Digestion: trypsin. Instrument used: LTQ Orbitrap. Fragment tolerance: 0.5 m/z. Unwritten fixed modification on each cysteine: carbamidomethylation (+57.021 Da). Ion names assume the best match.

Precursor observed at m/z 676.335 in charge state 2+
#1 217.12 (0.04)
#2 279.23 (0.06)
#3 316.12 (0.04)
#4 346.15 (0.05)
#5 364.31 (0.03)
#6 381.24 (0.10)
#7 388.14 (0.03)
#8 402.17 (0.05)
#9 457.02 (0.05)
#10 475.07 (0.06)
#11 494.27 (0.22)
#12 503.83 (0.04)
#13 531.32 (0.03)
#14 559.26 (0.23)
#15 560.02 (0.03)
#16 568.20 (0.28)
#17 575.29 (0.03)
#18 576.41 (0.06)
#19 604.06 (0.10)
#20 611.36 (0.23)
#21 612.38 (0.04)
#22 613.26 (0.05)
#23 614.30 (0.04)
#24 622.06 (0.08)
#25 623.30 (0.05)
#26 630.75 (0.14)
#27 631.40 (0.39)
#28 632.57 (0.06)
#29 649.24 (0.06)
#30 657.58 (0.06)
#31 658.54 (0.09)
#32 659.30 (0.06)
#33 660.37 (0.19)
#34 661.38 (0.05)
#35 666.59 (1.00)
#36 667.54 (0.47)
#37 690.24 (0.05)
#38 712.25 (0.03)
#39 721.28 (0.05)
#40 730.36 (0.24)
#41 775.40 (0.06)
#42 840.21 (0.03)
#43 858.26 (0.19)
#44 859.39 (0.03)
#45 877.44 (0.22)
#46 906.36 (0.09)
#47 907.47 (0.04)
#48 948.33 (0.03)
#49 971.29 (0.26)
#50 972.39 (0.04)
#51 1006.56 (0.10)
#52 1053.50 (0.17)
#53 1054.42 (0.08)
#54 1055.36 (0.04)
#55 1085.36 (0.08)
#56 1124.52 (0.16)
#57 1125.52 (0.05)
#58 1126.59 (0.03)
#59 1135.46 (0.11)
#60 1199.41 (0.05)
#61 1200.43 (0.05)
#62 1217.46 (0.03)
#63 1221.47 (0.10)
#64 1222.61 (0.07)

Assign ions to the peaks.
381.24 (y(3)), 494.27 (y(4)), 631.40 (y(5)), 316.12 (y(5)++), 730.36 (y(6)), 877.44 (y(7)), 1006.56 (y(8)), 503.83 (y(8)++), 1135.46 (y(9)), 568.20 (y(9)++), 217.12 (b(2)), 346.15 (b(3)), 475.07 (b(4)), 622.06 (b(5)), 721.28 (b(6)), 858.26 (b(7)), 971.29 (b(8)), 1085.36 (b(9)), 1199.41 (b(10)), 613.26 (y(5)-H2O), 559.26 (y(9)-H2O++), 457.02 (b(4)-H2O), 604.06 (b(5)-H2O), 840.21 (b(7)-H2O), 632.57 (y(5) 13C), 972.39 (b(8) 13C)

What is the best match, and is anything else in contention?
SEEEFVHINNK(+6.02)
Assignment confidence: 0.99
Other possibilities: -

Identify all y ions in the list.
y3, y4, y5, y6, y7, y8 and y9.